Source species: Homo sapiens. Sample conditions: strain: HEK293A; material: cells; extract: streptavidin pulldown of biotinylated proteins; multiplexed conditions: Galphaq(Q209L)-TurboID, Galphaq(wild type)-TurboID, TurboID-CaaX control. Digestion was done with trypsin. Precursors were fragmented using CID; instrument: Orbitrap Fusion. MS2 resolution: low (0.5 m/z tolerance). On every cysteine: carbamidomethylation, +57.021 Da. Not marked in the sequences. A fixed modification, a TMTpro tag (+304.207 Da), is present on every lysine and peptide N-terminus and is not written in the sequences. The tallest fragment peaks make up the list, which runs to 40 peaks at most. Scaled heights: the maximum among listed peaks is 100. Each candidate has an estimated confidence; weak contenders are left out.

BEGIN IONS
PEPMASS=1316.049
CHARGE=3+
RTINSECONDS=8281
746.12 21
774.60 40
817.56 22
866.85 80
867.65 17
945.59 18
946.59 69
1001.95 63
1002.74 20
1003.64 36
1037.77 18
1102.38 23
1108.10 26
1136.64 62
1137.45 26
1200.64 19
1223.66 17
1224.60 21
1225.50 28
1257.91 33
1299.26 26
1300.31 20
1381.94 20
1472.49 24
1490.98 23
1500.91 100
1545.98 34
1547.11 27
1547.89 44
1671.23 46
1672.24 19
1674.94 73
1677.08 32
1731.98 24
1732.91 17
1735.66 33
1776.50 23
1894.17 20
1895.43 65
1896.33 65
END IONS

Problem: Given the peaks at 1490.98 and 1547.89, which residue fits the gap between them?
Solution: A difference of 56.91 is observed; it matches glycine (G), residue mass 57.02.

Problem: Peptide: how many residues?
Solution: 30 residues in total.

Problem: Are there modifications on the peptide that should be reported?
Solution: The answer is no.

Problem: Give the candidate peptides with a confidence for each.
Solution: GDINIEGPSMNIEGPDLNVEGPEGGLKGPK (confidence 99%)

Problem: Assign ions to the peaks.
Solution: y9²⁺ (746.12); y10²⁺ (774.60); b5 (817.56); y13²⁺ (945.59); b6 (946.59); b7 (1003.64); y4 (1037.77); y16²⁺ (1108.10); y17²⁺ (1136.64); y19²⁺ (1257.91); y23²⁺ (1472.49); y9 (1490.98); y24²⁺ (1500.91); b12 (1545.98); b12+i (1547.11); y10 (1547.89); b27²⁺ (1671.23); b13 (1674.94); y11 (1677.08); b14 (1731.98); b14+i (1732.91); y28²⁺ (1735.66)

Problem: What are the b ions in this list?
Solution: b5, b6, b7, b12, b13, b14 and b27.

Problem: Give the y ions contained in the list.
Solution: y4, y9, y10, y11, y13, y16, y17, y19, y23, y24 and y28.

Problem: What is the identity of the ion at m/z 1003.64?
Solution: Ion b7 is the peak at m/z 1003.64: the first 7 residues (GDINIEG), charge 1+.